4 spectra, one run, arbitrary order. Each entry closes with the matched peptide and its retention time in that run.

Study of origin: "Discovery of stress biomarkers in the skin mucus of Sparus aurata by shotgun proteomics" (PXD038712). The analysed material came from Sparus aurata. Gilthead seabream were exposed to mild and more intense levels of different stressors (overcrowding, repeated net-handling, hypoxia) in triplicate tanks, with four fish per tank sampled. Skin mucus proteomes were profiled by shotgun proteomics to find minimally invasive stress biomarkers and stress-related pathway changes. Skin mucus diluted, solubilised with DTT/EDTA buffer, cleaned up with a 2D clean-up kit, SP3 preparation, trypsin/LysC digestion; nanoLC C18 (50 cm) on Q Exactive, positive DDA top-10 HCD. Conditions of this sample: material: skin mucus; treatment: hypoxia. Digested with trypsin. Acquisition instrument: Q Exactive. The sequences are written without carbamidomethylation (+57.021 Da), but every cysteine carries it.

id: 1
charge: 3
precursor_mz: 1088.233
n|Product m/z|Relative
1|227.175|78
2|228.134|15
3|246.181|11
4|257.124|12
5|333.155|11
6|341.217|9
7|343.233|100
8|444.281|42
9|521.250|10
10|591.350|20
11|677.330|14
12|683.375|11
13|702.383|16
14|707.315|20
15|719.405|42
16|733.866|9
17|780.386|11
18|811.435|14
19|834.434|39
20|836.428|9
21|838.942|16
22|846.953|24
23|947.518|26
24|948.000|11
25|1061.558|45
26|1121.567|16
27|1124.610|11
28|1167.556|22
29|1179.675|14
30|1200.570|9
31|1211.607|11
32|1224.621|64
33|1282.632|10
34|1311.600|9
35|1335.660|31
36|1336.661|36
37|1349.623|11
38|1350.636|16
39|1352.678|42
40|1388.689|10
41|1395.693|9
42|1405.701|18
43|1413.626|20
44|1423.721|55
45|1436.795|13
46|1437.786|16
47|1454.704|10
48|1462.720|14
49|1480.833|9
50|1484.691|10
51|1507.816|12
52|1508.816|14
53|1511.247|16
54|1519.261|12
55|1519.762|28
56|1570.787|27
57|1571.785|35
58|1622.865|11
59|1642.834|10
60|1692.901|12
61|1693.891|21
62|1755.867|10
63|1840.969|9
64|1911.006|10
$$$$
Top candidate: LLLNNDNLLREGAANAFAQYNLDQFTPVK
P(correct): 99%
Peak identities:
mz,ion
246.181,y2
343.233,y3
444.281,y4
591.350,y5
719.405,y6
834.434,y7
947.518,y8
1061.558,y9
1224.621,y10
1352.678,y11
1423.721,y12
1570.787,y13
1755.867,y15
227.175,b2
683.375,b6
1179.675,b10
1436.795,b13
1507.816,b14
811.435,b15 2+
1692.901,b16
846.953,b16 2+
1911.006,b18
1336.661,b24 2+
702.383,y6-NH3
1335.660,y11-NH3
1405.701,y12-H2O
780.386,b7-NH3
228.134,int LN
257.124,int AAN
333.155,int NAF
341.217,int LLN
1437.786,b13 isotope
1508.816,b14 isotope
1571.785,y13 isotope
1693.891,b16 isotope
Recorded at 141.5 min

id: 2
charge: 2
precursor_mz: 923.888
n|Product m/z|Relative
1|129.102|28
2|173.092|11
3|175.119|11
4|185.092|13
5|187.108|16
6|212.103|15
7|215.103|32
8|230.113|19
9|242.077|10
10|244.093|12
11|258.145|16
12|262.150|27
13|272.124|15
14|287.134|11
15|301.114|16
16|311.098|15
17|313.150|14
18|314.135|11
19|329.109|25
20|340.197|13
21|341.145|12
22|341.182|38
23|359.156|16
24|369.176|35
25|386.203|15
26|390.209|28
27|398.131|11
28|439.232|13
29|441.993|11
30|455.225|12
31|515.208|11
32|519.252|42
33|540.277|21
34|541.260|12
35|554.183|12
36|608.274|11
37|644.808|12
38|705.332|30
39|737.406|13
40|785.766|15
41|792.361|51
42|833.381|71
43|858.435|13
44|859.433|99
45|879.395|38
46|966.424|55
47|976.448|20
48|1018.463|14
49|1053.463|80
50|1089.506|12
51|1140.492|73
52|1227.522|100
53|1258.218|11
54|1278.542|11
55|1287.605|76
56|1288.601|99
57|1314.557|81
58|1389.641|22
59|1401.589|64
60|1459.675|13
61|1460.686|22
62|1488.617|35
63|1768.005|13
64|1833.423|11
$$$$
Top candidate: VDGSSSSSSSSSSWEQSR
P(correct): 99%
Peak identities:
mz,ion
175.119,y1
262.150,y2
390.209,y3
519.252,y4
705.332,y5
792.361,y6
879.395,y7
966.424,y8
1053.463,y9
1140.492,y10
1227.522,y11
1314.557,y12
1401.589,y13
1488.617,y14
215.103,b2
272.124,b3
359.156,b4
341.145,b4-H2O
515.208,b6-H2O
187.108,a2
Likely co-fragmented peptide: QTGVATPTAGQPQCEATK (2+), giving b2 230.113, b3 287.134, b4 386.203, y5 608.274, y7 833.381, y9 1018.463, y10 1089.506, y12 1287.605, y14 1459.675
Recorded at 25.0 min

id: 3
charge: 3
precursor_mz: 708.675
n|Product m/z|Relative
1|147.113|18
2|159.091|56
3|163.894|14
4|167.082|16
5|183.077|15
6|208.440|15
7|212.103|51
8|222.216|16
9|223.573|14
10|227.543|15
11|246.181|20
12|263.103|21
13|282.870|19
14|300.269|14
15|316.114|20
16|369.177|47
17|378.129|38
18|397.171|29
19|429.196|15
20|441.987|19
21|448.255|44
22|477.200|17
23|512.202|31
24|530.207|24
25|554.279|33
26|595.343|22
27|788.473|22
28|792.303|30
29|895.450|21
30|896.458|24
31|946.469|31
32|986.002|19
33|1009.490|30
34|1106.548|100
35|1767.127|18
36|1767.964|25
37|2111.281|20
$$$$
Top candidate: EADVDFDIIPNANDTFTVK
P(correct): 99%
Peak identities:
mz,ion
147.113,y1
246.181,y2
595.343,y5
895.450,y8
1009.490,y9
1106.548,y10
316.114,b3
530.207,b5
792.303,b7
183.077,b2-H2O
397.171,b4-H2O
512.202,b5-H2O
378.129,int DFD
477.200,int DVDF
Recorded at 130.0 min

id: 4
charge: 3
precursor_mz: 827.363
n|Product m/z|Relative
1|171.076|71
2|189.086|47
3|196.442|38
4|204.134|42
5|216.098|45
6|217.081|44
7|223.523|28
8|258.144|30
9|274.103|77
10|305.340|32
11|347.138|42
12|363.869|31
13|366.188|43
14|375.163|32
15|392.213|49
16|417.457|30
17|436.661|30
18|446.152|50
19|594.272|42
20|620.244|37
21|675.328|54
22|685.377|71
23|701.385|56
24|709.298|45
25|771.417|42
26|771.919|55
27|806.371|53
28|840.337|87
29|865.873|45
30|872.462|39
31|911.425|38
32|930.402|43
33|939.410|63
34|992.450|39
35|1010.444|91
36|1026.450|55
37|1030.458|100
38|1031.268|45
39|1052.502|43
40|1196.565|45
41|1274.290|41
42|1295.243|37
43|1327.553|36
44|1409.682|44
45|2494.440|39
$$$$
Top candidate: TDGFSIESCRSMVAVMDSDSTGK
P(correct): 99%
Peak identities:
mz,ion
204.134,y2
392.213,y4
594.272,y6
709.298,y7
840.337,y8
939.410,y9
1010.444,y10
865.873,y16 2+
930.402,y17 2+
1030.458,y19 2+
217.081,b2
274.103,b3
189.086,a2
Recorded at 96.6 min